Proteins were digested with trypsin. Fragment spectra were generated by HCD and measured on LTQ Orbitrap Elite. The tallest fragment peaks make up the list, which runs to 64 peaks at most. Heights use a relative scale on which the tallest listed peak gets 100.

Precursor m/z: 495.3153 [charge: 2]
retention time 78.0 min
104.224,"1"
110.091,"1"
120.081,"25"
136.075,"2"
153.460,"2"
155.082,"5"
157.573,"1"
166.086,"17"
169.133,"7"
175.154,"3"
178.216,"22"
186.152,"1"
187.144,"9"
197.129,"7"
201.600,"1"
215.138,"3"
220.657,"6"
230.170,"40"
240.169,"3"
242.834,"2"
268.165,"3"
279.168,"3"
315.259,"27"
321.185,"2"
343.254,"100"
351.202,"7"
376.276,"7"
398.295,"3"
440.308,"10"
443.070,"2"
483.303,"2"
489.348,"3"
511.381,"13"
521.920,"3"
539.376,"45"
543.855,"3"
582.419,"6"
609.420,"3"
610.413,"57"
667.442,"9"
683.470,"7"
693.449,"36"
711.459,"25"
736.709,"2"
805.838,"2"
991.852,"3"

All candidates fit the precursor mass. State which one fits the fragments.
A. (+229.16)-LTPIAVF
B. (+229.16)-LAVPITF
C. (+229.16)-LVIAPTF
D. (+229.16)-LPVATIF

Final answer: D, (+229.16)-LPVATIF. The matched b and y ions number 2 for A, 3 for B, 2 for C and 7 for D.

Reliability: near certain, 99%
Labelled peaks: imm. F (120.081) | y(1) (166.086) | int PV-CO (169.133) | int TI-CO (187.144) | int PV (197.129) | int TI (215.138) | intact tag (230.170) | int PVA (268.165) | y(2) (279.168) | a(1) (315.259) | b(1) (343.254) | b(2) (440.308) | a(3) (511.381) | b(3) (539.376) | a(4) (582.419) | b(4) (610.413) | a(5) (683.470) | b(5)-H2O (693.449) | b(5) (711.459)